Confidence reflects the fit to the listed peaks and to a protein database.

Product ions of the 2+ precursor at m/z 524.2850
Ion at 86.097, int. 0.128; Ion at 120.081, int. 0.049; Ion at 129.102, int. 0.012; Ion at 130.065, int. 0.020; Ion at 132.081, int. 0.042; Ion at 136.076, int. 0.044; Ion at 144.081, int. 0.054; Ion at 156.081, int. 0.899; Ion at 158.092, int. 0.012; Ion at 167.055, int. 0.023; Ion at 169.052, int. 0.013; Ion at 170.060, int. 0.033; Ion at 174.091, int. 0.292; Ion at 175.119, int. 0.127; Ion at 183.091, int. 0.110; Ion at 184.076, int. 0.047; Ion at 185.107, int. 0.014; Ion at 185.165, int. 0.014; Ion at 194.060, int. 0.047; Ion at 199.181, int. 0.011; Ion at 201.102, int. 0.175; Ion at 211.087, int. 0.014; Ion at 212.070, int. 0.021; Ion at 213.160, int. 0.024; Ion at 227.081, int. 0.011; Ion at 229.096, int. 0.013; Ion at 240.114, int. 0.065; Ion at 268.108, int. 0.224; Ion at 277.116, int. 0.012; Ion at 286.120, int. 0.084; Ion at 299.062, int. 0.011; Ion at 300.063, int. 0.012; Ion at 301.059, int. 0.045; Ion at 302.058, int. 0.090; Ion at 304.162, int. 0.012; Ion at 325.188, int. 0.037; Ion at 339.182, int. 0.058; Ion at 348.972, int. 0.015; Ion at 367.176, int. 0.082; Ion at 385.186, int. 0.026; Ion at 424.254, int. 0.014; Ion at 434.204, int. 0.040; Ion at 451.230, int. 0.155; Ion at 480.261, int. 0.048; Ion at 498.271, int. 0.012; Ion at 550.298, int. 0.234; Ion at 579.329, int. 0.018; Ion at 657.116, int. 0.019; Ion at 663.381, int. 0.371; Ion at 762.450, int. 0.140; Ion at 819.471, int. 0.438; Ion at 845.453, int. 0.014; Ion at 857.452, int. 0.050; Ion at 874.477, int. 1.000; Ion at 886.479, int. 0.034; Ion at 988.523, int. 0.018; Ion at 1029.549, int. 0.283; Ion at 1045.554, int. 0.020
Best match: (+42.01)-WGVLVFER [fair]
Observed mass: 1046.555 Da
Fragment matches: 86.097 [Imm-L/I], 120.081 [Imm-F], 158.092 [y1-NH3+], 175.119 [y1+], 185.165 [internal VL-CO], 201.102 [a1+], 213.160 [internal VL], 229.096 [b1+], 268.108 [b2-H2O+], 277.116 [internal FE], 286.120 [b2+], 304.162 [y2+], 367.176 [b3-H2O+], 385.186 [b3+], 434.204 [y3-NH3+], 451.230 [y3+], 480.261 [b4-H2O+], 498.271 [b4+], 550.298 [y4+], 579.329 [b5-H2O+], 663.381 [y5+], 762.450 [y6+], 819.471 [y7+]

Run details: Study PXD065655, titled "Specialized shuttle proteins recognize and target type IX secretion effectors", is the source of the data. The sample derives from Flavobacterium johnsoniae. Conditions of this sample: strain: CJ1827 (streptomycin-resistant derivative of ATCC 17061); material: cell lysate; medium: Casitone Yeast Extract (CYE); extract: anti-GFP co-immunoprecipitation after DSSO cross-linking. Enzyme: trypsin. Acquisition was done on Q Exactive Plus. The software merged each recognised isotope cluster into one peak at charge 1.